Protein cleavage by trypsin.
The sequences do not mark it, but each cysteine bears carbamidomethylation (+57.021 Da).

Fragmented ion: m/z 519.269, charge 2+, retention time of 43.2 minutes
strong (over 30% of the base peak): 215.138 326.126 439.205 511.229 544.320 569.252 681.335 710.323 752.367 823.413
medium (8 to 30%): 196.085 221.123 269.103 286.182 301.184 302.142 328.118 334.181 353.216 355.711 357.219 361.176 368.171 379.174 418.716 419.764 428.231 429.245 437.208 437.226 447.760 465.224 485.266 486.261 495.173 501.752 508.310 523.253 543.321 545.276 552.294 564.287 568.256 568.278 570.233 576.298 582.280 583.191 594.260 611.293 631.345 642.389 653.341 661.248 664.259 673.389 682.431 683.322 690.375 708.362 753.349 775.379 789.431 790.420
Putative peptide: MGHIELAAPV
How sure: very high
Elemental formula: C46H76N12O13S | Explained intensity: 30% | Bond coverage: 6 of 9 | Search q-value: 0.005 | Measured neutral mass: 1036.523 Da | Residues whose order the peaks leave open: M1-H3, P9-V10
Identified fragments: 215.138 is y2; 326.126 is b3; 353.216 is int. LAAP; 357.219 is y4; 439.205 is b4; 568.256 is b5; 653.341 is a6; 681.335 is b6; 752.367 is b7; 823.413 is b8